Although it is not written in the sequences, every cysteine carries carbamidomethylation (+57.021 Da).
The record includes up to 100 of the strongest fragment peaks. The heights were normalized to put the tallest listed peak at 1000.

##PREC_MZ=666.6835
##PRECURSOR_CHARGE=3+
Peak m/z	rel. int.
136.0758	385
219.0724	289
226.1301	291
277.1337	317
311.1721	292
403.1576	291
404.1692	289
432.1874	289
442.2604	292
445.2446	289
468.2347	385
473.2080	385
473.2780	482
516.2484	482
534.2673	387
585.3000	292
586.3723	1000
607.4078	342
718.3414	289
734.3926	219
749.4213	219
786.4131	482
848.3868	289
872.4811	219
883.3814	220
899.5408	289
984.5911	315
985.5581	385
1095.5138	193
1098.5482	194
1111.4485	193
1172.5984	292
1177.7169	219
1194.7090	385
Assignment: [Gln->pyro-Glu]-QQYLCQPLLDAVLANIR
Assignment confidence: 90%
Modified residues: cyclisation to pyroglutamate on the N-terminus; Formula: C89H144N24O26S; Precursor mass error: -5.9 ppm; Explained intensity: 34%; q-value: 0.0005; Taxon: Homo sapiens; Order not fixed by the main ion series: Q1-Y3, C5-Q6, P7-L8, L9-V12, A14-R17
Fragment assignments: 473.2780 (y4) | 586.3723 (y5) | 984.5911 (y9) | 1194.7090 (y11) | 403.1576 (b3) | 516.2484 (b4) | 1177.7169 (y11-NH3) | 883.3814 (b7-H2O) | 136.0758 (imm. Y)

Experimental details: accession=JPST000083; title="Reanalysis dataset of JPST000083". The biological source of the sample is Homo sapiens. iPSC protein digest analysed without prefractionation on a two-meter monolithic silica C18 capillary column coupled to a TripleTOF 5600; data searched with ProteinPilot, X!Tandem and Comet against UniProt/Swiss-Prot human. Conditions of this sample: strain: 414C2 induced pluripotent stem cell line; material: cells. The proteins were cleaved with trypsin. Acquisition was done on TripleTOF 5600.